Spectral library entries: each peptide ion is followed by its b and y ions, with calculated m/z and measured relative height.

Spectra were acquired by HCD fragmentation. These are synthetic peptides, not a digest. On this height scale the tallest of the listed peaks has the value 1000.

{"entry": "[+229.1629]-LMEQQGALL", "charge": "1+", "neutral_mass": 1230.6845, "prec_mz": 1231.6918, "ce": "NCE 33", "mzs": [343.254, 474.295, 603.337, 731.396, 859.455, 916.476, 987.513, 1100.597], "intensities": [520, 400, 840, 740, 640, 590, 1000, 490], "assignment": ["b1", "b2", "b3", "b4", "b5", "b6", "b7", "b8"]}

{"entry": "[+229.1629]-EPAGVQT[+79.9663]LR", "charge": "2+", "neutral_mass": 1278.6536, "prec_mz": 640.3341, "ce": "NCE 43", "mzs": [175.119, 288.203, 359.213, 456.266, 527.303, 584.324, 683.393, 811.451], "intensities": [1000, 490, 990, 80, 130, 780, 370, 120], "assignment": ["y1", "y2", "b1", "b2", "b3", "b4", "b5", "b6"]}

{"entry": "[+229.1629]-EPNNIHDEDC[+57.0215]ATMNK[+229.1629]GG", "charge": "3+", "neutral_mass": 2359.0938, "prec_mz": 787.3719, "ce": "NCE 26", "mzs": [359.213, 467.751, 490.319, 525.264, 589.786, 604.362, 647.299, 684.351, 713.811, 727.314, 735.402, 762.833, 782.340, 797.435, 813.357, 836.450, 878.877, 907.487, 934.494, 1001.451, 1067.517, 1182.544, 1311.587, 1426.614], "intensities": [222, 556, 222, 704, 444, 556, 1000, 333, 111, 593, 444, 593, 1000, 629, 481, 481, 185, 370, 148, 148, 259, 185, 185, 185], "assignment": ["b1", "b6 2+", "y3", "b7 2+", "b8 2+", "y4", "b9 2+", "b4", "y11 2+", "b10 2+", "y5", "b11 2+", "y12 2+", "b5", "b12 2+", "y6", "b13 2+", "y7", "b6", "y16 2+", "y8", "y9", "y10", "y11"]}

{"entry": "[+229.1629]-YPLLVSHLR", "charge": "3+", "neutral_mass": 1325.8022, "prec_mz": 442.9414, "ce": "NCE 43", "mzs": [175.119, 213.135, 256.651, 288.203, 393.234, 425.262, 490.286, 512.294, 603.370, 611.362, 716.454, 724.446], "intensities": [200, 60, 30, 100, 1000, 70, 190, 250, 350, 160, 50, 50], "assignment": ["y1", "y3 2+", "y4 2+", "y2", "b1", "y3", "b2", "y4", "b3", "y5", "b4", "y6"]}

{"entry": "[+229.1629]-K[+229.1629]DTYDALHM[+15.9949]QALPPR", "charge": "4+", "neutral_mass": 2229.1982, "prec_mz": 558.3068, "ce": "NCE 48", "mzs": [175.119, 272.172, 294.218, 351.731, 360.199, 369.224, 402.255, 468.263, 482.309, 483.787, 541.300, 553.346, 576.819, 587.428, 633.361, 681.404, 702.455, 1081.593, 1152.630], "intensities": [310, 60, 40, 190, 20, 190, 60, 10, 60, 40, 1000, 90, 310, 20, 120, 70, 20, 60, 20], "assignment": ["y1", "y2", "b1 2+", "b2 2+", "y9 3+", "y3", "b3 2+", "b8 3+", "y4", "b4 2+", "b5 2+", "y5", "b6 2+", "b1", "b7 2+", "y6", "b2", "b5", "b6"]}

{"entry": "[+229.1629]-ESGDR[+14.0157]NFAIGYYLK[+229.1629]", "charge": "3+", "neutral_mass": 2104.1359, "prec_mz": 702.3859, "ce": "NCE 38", "mzs": [359.213, 376.276, 394.709, 446.245, 451.730, 489.360, 503.266, 525.264, 560.783, 617.325, 618.293, 645.836, 652.423, 727.367, 744.432, 808.899, 815.486, 865.441, 872.508, 873.972, 985.592, 1056.629], "intensities": [190, 1000, 190, 80, 110, 670, 80, 160, 340, 140, 570, 260, 680, 330, 270, 170, 200, 100, 840, 60, 220, 120], "assignment": ["b1", "y1", "b5 2+", "b2", "b6 2+", "y2", "b3", "b7 2+", "b8 2+", "b9 2+", "b4", "b10 2+", "y3", "b11 2+", "y10 2+", "b12 2+", "y4", "b13 2+", "y5", "y13 2+", "y6", "y7"]}

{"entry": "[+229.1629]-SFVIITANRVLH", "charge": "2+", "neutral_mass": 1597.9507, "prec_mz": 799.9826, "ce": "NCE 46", "mzs": [156.077, 269.161, 317.202, 368.229, 464.271, 563.339, 616.372, 638.373, 676.423, 789.507, 890.555, 923.542, 1036.626, 1075.635], "intensities": [1000, 200, 580, 40, 710, 880, 60, 60, 730, 260, 50, 50, 70, 40], "assignment": ["y1", "y2", "b1", "y3", "b2", "b3", "b9 2+", "y5", "b4", "b5", "b6", "y8", "y9", "b8"]}

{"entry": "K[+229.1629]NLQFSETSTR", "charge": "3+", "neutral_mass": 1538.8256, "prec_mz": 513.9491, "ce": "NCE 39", "mzs": [175.119, 236.658, 276.167, 293.200, 363.199, 464.246, 472.308, 585.392, 593.289, 680.321, 683.364, 713.451, 827.389, 955.448], "intensities": [320, 20, 30, 40, 70, 190, 1000, 210, 90, 350, 30, 100, 380, 50], "assignment": ["y1", "b2 2+", "y2", "b3 2+", "y3", "y4", "b2", "b3", "y5", "y6", "b10 2+", "b4", "y7", "y8"]}

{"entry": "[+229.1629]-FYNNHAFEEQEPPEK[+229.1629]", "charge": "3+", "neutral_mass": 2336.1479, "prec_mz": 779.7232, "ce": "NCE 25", "mzs": [301.689, 350.216, 376.276, 453.227, 488.746, 505.318, 562.280, 602.371, 626.801, 654.345, 691.322, 699.424, 755.352, 768.388, 819.873, 828.466, 868.399, 905.447, 956.525, 976.484, 1085.568, 1123.552, 1214.610, 1252.595, 1361.679, 1381.637, 1432.716, 1509.696, 1638.739], "intensities": [50, 490, 60, 140, 230, 20, 140, 170, 230, 10, 250, 1000, 330, 100, 880, 120, 70, 60, 60, 60, 50, 20, 40, 20, 50, 20, 10, 10, 80], "assignment": ["y3 2+", "y4 2+", "y1", "b5 2+", "b6 2+", "y2", "b7 2+", "y3", "b8 2+", "b3", "b9 2+", "y4", "b10 2+", "b4", "b11 2+", "y5", "b12 2+", "b5", "y6", "b6", "y7", "b7", "y8", "b8", "y9", "b9", "y10", "b10", "b11"]}

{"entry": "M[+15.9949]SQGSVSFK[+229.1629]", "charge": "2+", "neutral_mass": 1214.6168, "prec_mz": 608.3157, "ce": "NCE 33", "mzs": [235.075, 363.133, 376.276, 420.155, 491.282, 507.187, 523.344, 610.376, 709.445, 796.477, 853.498, 981.557, 1068.589], "intensities": [140, 240, 370, 50, 40, 20, 310, 1000, 320, 200, 550, 60, 40], "assignment": ["b2", "b3", "y1", "b4", "y7 2+", "b5", "y2", "y3", "y4", "y5", "y6", "y7", "y8"]}

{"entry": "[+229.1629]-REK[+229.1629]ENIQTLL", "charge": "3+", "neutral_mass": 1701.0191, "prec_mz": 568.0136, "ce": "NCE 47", "mzs": [132.102, 193.639, 245.186, 258.161, 386.271, 436.790, 501.311, 515.314, 558.332, 614.874, 678.904, 729.427, 1115.657, 1228.741], "intensities": [190, 30, 90, 20, 80, 50, 260, 110, 1000, 270, 260, 20, 40, 20], "assignment": ["y1", "b1 2+", "y2", "b2 2+", "b1", "b3 2+", "b4 2+", "b2", "b5 2+", "b6 2+", "b7 2+", "b8 2+", "b5", "b6"]}